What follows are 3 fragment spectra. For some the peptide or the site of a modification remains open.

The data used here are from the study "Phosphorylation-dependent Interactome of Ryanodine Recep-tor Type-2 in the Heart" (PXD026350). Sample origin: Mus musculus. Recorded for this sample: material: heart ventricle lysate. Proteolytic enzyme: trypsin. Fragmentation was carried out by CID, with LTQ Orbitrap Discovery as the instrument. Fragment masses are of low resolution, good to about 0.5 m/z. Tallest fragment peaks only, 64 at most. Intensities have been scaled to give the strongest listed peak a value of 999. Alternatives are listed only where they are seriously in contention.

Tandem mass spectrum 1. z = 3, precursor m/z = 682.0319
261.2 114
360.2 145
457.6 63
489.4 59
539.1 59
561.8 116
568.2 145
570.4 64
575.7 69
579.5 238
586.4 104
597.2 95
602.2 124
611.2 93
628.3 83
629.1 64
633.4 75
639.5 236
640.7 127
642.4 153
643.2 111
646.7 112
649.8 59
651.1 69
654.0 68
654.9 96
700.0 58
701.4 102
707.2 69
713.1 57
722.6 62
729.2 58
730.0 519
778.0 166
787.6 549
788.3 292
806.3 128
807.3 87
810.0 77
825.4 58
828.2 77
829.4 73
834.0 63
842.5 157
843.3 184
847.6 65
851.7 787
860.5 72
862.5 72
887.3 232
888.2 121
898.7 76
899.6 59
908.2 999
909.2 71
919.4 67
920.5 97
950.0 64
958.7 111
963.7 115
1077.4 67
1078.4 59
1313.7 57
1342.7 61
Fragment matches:
908.2	y17 2+
851.7	y16 2+
787.6	y15 2+
730.0	y14 2+
788.3	y8
579.5	b10 2+
639.5	y18 3+
887.3	y9
842.5	y16-H2O 2+ or b15 2+
568.2	b5-H2O or y16 3+
360.2	y4
602.2	y6
888.2	y9 isotope
261.2	y3
958.7	y18 2+
586.4	b5
701.4	y7 or b6
570.4	b10-H2O 2+
834.0	b15-H2O 2+
457.6	b8 2+
489.4	y5
Possible identities: {"(+57.02)-ATLKDDRGQDVSVLEVGGK": "85%", "other": "15%"}
Monoisotopic mass: 2043.0596 Da
Bond coverage: 12 of 18
Precursor neutral mass: 2043.074 Da

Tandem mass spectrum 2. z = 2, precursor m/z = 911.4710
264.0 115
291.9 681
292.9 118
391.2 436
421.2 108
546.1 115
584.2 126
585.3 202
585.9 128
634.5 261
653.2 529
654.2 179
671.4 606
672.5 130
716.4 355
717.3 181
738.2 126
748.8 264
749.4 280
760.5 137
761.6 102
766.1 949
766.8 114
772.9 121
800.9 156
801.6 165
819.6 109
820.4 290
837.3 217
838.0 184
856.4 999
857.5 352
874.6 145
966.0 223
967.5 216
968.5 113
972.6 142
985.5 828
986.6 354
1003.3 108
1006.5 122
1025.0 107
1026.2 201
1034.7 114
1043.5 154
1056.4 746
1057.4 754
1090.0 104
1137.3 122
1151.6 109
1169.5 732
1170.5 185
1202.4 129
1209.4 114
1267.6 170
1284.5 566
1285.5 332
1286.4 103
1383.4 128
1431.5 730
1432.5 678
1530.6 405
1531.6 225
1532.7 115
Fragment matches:
856.4	y7
766.1	b6 or y13 2+
985.5	y8
1056.4	y9
1169.5	y10
1431.5	y12
291.9	b2
1432.5	y12 isotope
671.4	y5
1284.5	y11
653.2	b5
391.2	b3
1530.6	y13
716.4	y12 2+
986.6	y8 isotope
857.5	y7 isotope
1285.5	y11 isotope
1531.6	y13 isotope
837.3	b7
585.3	y10 2+
1170.5	y10 isotope
654.2	b5 isotope
1267.6	y11-NH3
801.6	y14 2+
672.5	y5 isotope
1383.4	b12-H2O
738.2	a6
584.2	y4
264.0	a2
421.2	y3
Possible identities: {"(+57.02)-YAVFDLAEGKSYVFR": "75%", "other": "25%"}
Precursor neutral mass: 1820.927 Da

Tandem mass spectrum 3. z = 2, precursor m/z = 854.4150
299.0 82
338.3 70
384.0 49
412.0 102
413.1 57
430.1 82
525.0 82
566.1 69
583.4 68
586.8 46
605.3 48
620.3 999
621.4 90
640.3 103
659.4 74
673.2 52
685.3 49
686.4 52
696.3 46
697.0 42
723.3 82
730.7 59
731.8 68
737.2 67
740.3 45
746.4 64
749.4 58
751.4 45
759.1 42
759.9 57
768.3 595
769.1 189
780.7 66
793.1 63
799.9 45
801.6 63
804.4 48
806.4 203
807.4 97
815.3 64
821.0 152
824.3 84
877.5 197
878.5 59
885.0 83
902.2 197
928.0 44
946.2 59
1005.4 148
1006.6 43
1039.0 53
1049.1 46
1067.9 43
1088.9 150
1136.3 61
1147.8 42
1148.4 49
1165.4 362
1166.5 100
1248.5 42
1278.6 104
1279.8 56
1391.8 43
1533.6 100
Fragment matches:
620.3	y5
768.3	y14 2+
1165.4	y10
806.4	y7
877.5	y8
902.2	b8
1005.4	y9
1278.6	y11
640.3	y11 2+
412.0	b4-H2O
1533.6	b14
1166.5	y10 isotope
807.4	y7 isotope
621.4	y5 isotope
525.0	b5-H2O
299.0	b3-H2O
430.1	b4
338.3	y2
583.4	y10 2+
878.5	y8 isotope
749.4	y6
685.3	b6-H2O
1148.4	y10-NH3
696.3	y12 2+
1391.8	y12
Possible identities: {"(+57.02)-DGSLIC(+57.02)QAGEPGKYR": "80%", "D(+57.02)GSLIC(+57.02)QAGEPGKYR": "5%"}
Too few site-determining ions to place the modification firmly.
Precursor neutral mass: 1706.815 Da